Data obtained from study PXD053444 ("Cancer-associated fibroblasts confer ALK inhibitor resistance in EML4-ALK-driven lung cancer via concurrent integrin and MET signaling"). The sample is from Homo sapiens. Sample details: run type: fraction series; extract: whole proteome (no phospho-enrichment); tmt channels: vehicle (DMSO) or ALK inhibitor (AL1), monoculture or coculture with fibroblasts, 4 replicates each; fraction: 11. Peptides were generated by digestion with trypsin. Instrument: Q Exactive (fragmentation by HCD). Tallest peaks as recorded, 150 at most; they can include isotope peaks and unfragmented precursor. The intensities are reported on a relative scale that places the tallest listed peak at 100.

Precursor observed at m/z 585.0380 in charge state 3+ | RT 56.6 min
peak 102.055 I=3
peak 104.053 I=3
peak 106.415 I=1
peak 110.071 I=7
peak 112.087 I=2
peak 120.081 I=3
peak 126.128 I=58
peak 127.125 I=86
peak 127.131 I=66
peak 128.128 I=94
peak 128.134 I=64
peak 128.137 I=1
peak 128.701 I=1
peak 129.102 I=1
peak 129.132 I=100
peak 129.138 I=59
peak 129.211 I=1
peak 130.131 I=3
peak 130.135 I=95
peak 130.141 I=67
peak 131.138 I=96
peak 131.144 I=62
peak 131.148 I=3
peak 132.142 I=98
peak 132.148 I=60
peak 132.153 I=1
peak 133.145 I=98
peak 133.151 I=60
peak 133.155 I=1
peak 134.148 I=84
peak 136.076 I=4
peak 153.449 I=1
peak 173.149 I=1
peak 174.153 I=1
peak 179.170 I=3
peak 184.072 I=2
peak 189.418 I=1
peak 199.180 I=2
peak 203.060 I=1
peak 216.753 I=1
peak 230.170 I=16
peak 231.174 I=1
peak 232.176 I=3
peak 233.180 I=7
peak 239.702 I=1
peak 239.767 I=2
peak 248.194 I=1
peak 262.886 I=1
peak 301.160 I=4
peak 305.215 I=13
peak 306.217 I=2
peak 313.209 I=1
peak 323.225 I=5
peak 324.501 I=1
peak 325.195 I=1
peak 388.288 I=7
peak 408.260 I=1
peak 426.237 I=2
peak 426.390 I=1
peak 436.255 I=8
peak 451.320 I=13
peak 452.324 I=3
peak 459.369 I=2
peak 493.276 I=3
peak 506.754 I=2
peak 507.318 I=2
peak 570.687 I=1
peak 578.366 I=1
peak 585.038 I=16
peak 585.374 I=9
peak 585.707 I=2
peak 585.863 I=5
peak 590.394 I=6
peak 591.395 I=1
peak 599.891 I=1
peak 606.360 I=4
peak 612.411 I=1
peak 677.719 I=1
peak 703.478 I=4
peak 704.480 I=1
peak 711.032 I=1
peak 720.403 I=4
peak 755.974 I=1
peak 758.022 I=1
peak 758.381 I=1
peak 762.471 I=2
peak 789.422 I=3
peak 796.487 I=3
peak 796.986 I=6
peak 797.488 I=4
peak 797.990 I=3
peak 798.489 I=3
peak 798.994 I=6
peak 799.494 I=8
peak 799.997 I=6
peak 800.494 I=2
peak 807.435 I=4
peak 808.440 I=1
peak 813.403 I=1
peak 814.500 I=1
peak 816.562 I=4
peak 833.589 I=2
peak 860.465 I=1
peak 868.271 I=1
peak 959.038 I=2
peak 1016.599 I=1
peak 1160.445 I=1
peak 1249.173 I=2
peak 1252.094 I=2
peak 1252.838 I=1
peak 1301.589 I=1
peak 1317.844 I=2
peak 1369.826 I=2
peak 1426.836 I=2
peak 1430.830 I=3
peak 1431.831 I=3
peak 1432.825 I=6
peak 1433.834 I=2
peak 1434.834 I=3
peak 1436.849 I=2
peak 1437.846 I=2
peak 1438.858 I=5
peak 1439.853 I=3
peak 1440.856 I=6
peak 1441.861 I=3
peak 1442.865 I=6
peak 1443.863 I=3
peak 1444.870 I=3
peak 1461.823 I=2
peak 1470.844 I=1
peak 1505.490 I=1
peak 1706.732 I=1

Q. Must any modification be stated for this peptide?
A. Yes, the peptide is modified: a TMTpro tag on the N-terminus and a TMTpro tag on K10.

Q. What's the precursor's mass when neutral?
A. It comes to 1752.092 Da, via (m/z − 1.00728) × 3.

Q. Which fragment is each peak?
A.
y1 +K[+304.2071]: 451.32
y4 +LLR: 833.59
y9: 1317.84
b1 +[+304.2071]-M: 436.26
b2 +G: 493.28
b3 +I: 606.36
b4 +N: 720.40
b5 +S: 807.44
y2-NH3: 590.39
y3-NH3: 703.48
y4-NH3: 816.56
b5-H2O: 789.42
a1: 408.26
a3: 578.37
precursor+++: 585.04
imm. M: 104.05
imm. R-NH3: 112.09
intact tag: 305.22
reporter ion: 126.13
reporter ion: 127.13
reporter ion: 127.13
reporter ion: 128.13
reporter ion: 128.13
reporter ion: 128.14
reporter ion: 129.13
reporter ion: 129.14
reporter ion: 130.13
reporter ion: 130.14
reporter ion: 130.14
reporter ion: 131.14
reporter ion: 131.14
reporter ion: 131.15
reporter ion: 132.14
reporter ion: 132.15
reporter ion: 132.15
reporter ion: 133.15
reporter ion: 133.15
reporter ion: 133.16
reporter ion: 134.15
intact tag 13C: 306.22
y1 13C: 452.32
precursor+++ 13C: 585.37
precursor+++ 13C2: 585.71
y2-NH3 13C: 591.40
y3-NH3 13C: 704.48
b5 13C: 808.44

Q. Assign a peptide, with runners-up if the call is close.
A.
1) [+304.2071]-MGINSILLRK[+304.2071], near certain

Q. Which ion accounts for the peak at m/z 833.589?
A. It is y4 at m/z 833.589: the last 4 residues (LLRK), charge 1+.